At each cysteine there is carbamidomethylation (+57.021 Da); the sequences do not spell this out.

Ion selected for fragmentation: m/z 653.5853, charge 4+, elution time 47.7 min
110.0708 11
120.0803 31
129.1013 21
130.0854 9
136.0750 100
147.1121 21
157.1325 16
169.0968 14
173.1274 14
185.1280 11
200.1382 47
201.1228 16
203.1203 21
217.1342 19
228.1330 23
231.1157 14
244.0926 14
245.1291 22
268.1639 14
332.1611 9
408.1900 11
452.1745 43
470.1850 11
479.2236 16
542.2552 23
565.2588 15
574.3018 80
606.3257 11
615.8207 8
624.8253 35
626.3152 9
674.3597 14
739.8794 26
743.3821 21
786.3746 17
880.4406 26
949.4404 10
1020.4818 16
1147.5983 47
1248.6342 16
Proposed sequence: NLDQAPFYAIMVTPAVHHTMGGIK
Est. probability: 99%
Calculated monoisotopic mass: 2610.3087 Da
Precursor error: +1.3 ppm
Share of listed intensity explained: 91%
Backbone bonds with an ion: 13 of 23
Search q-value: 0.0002
Neutral mass: 2610.312 Da
Order not fixed by the main ion series: N1-L2, D3-A5, P6-F7, P14-V16, T19-I23
Fragment annotation:
110.0708 11 immonium H
120.0803 31 immonium F
129.1013 21 y1-H2O
130.0854 9 y1-NH3
136.0750 100 immonium Y
147.1121 21 y1
157.1325 16 int(AI-CO)
169.0968 14 int(AP)
173.1274 14 int(VT-CO)
185.1280 11 int(AI)
200.1382 47 a2
201.1228 16 int(VT)
203.1203 21 int(MV-CO)
217.1342 19 int(PF-CO)
228.1330 23 b2
231.1157 14 int(MV)
244.0926 14 int(DQ)
245.1291 22 int(PF)
268.1639 14 int(PAV)
332.1611 9 int(MVT)
408.1900 11 int(PFY)
452.1745 43 ?
470.1850 11 ?
479.2236 16 int(APFY)
542.2552 23 b5
565.2588 15 ?
574.3018 80 y11^2
606.3257 11 y6
615.8207 8 y12-H2O^2
624.8253 35 y12^2
626.3152 9 ?
674.3597 14 y13^2
739.8794 26 y14^2
743.3821 21 y7
786.3746 17 b7
880.4406 26 y8
949.4404 10 b8
1020.4818 16 b9
1147.5983 47 y11
1248.6342 16 y12

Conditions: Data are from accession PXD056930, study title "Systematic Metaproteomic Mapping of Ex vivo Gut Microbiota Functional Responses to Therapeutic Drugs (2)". Experimental condition: organism: human gut metagenome; material: feces (ex vivo cultured gut microbiota). Peptides were produced with trypsin as the protease. How were the spectra acquired? On Orbitrap Exploris 480, using HCD.